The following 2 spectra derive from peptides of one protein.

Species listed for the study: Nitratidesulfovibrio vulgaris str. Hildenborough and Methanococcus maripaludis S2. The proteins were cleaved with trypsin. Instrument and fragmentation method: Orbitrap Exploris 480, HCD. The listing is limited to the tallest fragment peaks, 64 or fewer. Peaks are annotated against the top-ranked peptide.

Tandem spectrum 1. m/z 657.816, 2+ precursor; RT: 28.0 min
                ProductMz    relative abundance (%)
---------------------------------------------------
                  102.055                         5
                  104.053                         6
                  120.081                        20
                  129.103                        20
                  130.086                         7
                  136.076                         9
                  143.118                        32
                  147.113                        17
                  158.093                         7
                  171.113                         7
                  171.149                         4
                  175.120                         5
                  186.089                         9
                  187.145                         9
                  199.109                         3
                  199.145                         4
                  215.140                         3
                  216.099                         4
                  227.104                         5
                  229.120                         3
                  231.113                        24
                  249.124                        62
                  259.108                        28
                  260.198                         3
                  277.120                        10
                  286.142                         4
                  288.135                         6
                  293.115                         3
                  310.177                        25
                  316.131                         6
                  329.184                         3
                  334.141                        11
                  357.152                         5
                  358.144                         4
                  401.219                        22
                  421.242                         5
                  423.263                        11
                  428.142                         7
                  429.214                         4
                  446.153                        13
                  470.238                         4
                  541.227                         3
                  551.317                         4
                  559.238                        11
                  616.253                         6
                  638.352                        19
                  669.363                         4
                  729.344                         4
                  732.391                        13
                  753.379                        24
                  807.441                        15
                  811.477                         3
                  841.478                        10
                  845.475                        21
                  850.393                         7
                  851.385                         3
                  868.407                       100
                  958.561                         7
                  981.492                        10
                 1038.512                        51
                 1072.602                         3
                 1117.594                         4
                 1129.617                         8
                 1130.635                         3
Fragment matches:
147.113 y1 +K
310.177 y2 +Y
423.263 y3 +I
551.317 y4 +Q
638.352 y5 +S
753.379 y6 +D
868.407 y7 +D
981.492 y8 +I
1038.512 y9 +G
277.120 b2 +EF
334.141 b3 +G
129.103 y1-H2O
130.086 y1-NH3
850.393 y7-H2O
851.385 y7-NH3
259.108 b2-H2O
316.131 b3-H2O
429.214 b4-H2O
102.055 a1
249.124 a2
143.118 internal-GI-CO
171.113 internal-GI
216.099 internal-SQ
229.120 internal-ID
286.142 internal-GID
329.184 internal-SQI
446.153 internal-DDSQ
120.081 imm(F)
136.076 imm(Y)
Suggested sequence: EFGIDDSQIYK
Confidence: very high, 99%

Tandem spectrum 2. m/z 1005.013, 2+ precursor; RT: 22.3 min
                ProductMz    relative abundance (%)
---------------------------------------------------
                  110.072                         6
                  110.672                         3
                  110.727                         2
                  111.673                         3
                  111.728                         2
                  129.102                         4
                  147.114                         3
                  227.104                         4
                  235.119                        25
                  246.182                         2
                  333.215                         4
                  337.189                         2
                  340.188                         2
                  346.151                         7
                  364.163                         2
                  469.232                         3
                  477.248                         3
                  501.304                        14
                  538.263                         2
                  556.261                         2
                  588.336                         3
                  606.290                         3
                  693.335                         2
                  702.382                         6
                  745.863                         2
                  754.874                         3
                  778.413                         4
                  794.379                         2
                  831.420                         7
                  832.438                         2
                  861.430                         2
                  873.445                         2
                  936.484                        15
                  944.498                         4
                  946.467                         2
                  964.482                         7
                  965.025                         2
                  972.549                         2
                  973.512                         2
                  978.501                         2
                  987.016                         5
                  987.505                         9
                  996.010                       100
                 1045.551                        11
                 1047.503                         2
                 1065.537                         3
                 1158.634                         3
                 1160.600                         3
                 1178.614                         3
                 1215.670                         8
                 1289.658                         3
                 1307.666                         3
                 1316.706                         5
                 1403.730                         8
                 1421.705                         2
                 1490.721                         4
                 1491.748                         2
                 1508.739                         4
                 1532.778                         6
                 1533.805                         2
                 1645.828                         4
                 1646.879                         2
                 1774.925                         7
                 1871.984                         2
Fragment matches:
147.114 y1 +K
246.182 y2 +V
333.215 y3 +S
501.304 y5 +PA
588.336 y6 +S
702.382 y7 +N
831.420 y8 +E
944.498 y9 +I
1045.551 y10 +T
1158.634 y11 +I
1215.670 y12 +G
1316.706 y13 +T
1403.730 y14 +S
1532.778 y15 +E
1774.925 y17 +EI
1871.984 y18 +P
936.484 y18^2
235.119 b2 +HP
364.163 b3 +E
477.248 b4 +I
606.290 b5 +E
693.335 b6 +S
794.379 b7 +T
964.482 b9 +GI
1065.537 b10 +T
1178.614 b11 +I
1307.666 b12 +E
1421.705 b13 +N
1508.739 b14 +S
754.874 b14^2
129.102 y1-H2O
346.151 b3-H2O
946.467 b9-H2O
1047.503 b10-H2O
1160.600 b11-H2O
1289.658 b12-H2O
1490.721 b14-H2O
745.863 b14-H2O^2
996.010 precursor-H2O^2
227.104 internal-PE
340.188 internal-PEI
469.232 internal-PEIE
556.261 internal-PEIES
110.072 imm(H)
Suggested sequence: HPEIESTGITIENSPASVK
Confidence: very high, 99%

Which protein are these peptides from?
HD domain-containing protein (MMP0230, Q6M0P0, Methanococcus maripaludis).

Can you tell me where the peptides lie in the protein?
HPEIESTGITIENSPASVK (31-49), EFGIDDSQIYK (186-196).

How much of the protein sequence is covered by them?
30 of 228 residues (13%).